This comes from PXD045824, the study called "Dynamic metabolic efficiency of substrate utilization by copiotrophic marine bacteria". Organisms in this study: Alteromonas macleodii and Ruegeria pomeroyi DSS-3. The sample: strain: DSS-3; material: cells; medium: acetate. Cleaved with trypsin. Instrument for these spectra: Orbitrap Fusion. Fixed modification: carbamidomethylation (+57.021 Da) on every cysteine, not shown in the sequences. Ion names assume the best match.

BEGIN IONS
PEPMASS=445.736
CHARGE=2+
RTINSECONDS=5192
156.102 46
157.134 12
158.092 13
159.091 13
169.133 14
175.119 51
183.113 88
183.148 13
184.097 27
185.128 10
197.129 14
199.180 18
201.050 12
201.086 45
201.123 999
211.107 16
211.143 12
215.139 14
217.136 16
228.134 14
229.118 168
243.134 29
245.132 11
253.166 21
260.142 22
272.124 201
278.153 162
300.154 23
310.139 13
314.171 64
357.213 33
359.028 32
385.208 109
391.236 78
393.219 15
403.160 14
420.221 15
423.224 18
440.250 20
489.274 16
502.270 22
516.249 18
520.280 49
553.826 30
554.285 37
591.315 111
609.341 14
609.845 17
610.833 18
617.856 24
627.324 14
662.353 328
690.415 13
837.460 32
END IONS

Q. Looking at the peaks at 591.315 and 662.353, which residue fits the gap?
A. The difference is 71.038, which corresponds to alanine (A), residue mass 71.037.

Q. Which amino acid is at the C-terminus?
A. Lysine, written K.

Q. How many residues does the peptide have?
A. 8 amino acid residues.

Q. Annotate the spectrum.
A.
ion	m/z
y2+	278.15
y3+	391.24
y4+	520.28
y5+	591.32
y6+	662.35
b2+	229.12
b3+	300.15
y2-H2O+	260.14
y4-H2O+	502.27
b2-H2O+	211.11
a2+	201.12
int LA-CO	157.13
int LA	185.13
int AE	201.09
int EL-CO	215.14
int LM-CO	217.14
int EL	243.13
int LM	245.13
int AAE	272.12
int AEL	314.17
int LAAE	385.21

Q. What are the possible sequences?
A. DLAAELMK
Assignment confidence: 99%

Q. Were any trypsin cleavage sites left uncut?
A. Zero missed sites.

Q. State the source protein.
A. Chromosome partitioning protein ParA (parA, Q5LWF1, Ruegeria pomeroyi), residues 253 to 260.